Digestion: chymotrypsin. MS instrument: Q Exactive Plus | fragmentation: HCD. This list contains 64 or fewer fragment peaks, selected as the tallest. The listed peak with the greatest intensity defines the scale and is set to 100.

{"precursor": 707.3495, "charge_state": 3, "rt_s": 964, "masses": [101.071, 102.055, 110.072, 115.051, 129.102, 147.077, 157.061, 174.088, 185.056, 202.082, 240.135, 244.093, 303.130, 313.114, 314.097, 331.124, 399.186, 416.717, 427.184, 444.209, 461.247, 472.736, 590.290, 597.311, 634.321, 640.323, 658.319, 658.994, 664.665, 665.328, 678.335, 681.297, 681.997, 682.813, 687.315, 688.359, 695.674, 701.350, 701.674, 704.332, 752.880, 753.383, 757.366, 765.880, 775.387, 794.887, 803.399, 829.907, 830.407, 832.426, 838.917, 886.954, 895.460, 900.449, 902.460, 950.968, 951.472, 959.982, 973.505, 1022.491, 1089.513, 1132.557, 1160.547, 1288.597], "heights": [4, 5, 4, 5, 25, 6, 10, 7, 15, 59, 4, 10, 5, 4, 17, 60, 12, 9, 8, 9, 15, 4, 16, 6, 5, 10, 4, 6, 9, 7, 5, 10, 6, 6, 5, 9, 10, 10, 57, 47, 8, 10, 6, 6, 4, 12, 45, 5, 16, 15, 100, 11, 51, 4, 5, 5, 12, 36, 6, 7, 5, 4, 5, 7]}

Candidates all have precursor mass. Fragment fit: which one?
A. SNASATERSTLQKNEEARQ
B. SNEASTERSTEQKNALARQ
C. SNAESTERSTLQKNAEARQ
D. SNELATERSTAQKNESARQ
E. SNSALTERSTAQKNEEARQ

D
b and y ions matched to peaks: 3 for A, 5 for B, 3 for C, 19 for D and 3 for E.

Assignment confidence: 99%
Fragment assignments:
* 838.92 = y15++
* 331.12 = b3
* 202.08 = b2
* 701.67 = precursor-NH3+++
* 895.46 = y16++
* 704.33 = y6
* 803.40 = y14++
* 959.98 = y17++
* 314.10 = b3-NH3
* 830.41 = b15++
* 590.29 = y5
* 832.43 = y7
* 185.06 = b2-NH3
* 461.25 = y4
* 951.47 = y17-NH3++
* 794.89 = y14-NH3++
* 886.95 = y16-NH3++
* 701.35 = precursor-H2O+++
* 640.32 = y17+++
* 753.38 = y13++ isotope
* 244.09 = internal NE
* 444.21 = b4
* 688.36 = y12++
* 416.72 = y7++
* 752.88 = y13++
* 427.18 = b4-NH3
* 174.09 = a2
* 765.88 = b14++
* 757.37 = b14-NH3++
* 597.31 = y16+++
* 147.08 = y1
* 303.13 = a3
* 1160.55 = b11
* 1089.51 = b10
* 950.97 = y17-H2O++
* 829.91 = y15-H2O++
* 678.34 = y18+++
* 102.06 = E immonium
* 1132.56 = a11
* 101.07 = Q immonium
* 313.11 = b3-H2O